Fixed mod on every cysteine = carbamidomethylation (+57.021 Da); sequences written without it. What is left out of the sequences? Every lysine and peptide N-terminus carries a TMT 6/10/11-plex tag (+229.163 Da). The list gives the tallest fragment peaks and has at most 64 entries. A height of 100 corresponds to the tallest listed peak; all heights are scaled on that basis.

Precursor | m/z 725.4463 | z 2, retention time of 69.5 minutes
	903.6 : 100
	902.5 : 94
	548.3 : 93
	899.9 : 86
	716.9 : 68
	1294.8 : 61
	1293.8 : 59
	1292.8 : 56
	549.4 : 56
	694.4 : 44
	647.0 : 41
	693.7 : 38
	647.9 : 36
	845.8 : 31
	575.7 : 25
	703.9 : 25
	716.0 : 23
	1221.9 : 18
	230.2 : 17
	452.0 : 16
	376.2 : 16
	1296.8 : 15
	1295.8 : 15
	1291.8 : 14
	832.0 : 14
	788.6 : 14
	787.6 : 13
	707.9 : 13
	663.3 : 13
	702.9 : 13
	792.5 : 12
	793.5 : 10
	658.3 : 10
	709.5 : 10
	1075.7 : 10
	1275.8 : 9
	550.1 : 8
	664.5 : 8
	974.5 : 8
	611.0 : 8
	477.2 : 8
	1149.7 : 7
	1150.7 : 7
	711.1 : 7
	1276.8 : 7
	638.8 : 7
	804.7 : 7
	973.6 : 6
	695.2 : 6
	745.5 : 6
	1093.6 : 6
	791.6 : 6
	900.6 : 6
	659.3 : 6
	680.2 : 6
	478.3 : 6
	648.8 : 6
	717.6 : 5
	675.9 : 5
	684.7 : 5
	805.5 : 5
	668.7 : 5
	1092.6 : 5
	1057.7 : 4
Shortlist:
1) AKEDATK 99%
Theoretical neutral mass: 1448.8807 Da
Error: -1.8 ppm
Share of listed intensity explained: 24%
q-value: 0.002
Measured neutral mass: 1448.878 Da
Peaks accounted for:
b4: 902.5
y3: 548.3
y6 2+: 575.7
b4 2+: 452.0
y1: 376.2
b3: 787.6
y4: 663.3
y5: 792.5
b2: 658.3
y2: 477.2
y6: 1149.7
b5: 973.6
b2 13C: 659.3
b6-NH3: 1057.7

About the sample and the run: Sample source (organism): Rattus norvegicus. The protease used was trypsin. Instrument used: Orbitrap Fusion Lumos. Fragmentation used: CID. Fragment tolerance: 0.5 m/z.